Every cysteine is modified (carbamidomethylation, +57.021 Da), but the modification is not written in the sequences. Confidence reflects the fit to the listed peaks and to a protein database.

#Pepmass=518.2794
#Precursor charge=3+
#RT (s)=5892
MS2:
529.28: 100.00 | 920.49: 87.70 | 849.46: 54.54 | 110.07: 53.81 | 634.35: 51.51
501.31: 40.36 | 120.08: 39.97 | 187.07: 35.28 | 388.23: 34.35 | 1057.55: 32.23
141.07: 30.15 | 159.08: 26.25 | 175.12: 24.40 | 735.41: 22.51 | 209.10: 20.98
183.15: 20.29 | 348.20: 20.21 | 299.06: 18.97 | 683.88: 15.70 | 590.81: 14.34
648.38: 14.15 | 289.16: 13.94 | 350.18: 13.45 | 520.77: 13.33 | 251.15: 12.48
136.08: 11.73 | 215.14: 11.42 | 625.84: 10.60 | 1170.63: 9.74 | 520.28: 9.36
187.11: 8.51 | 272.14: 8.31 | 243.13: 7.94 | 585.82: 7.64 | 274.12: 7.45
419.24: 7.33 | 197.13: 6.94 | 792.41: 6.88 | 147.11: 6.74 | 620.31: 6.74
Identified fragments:
- 175.12: y1 +R
- 289.16: y2 +N
- 388.23: y3 +V
- 501.31: y4 +L
- 648.38: y5 +F
- 735.41: y6 +S
- 849.46: y7 +N
- 920.49: y8 +A
- 1057.55: y9 +H
- 529.28: y9^2+
- 1170.63: y10 +L
- 585.82: y10^2+
- 634.35: y11^2+ +P
- 683.88: y12^2+ +V
- 187.07: b2 +AD
- 272.14: y2-NH3
- 520.28: y9-H2O^2+
- 520.77: y9-NH3^2+
- 625.84: y11-NH3^2+
- 159.08: a2
- 197.13: int(VP)
- 209.10: int(HA)
- 251.15: int(LH)
- 348.20: int(PLH)
- 419.24: int(PLHA)
- 620.31: int(PLHANS)
- 110.07: immonium H
- 120.08: immonium F
Proposed peptide: ADVPLHANSFLVNR
Estimated confidence: 0.99
Formula: C69H109N21O20
Calculated mass: 1551.8158 Da
Error: +0.4 ppm
Intensity explained: 83%
Backbone bonds with an ion: 12 of 13
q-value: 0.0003
Observed mass: 1551.816 Da
Order not fixed by the main ion series: A1-D2

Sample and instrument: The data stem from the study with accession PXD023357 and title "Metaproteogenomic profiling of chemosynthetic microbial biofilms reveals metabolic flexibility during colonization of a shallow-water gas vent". The protease here was trypsin.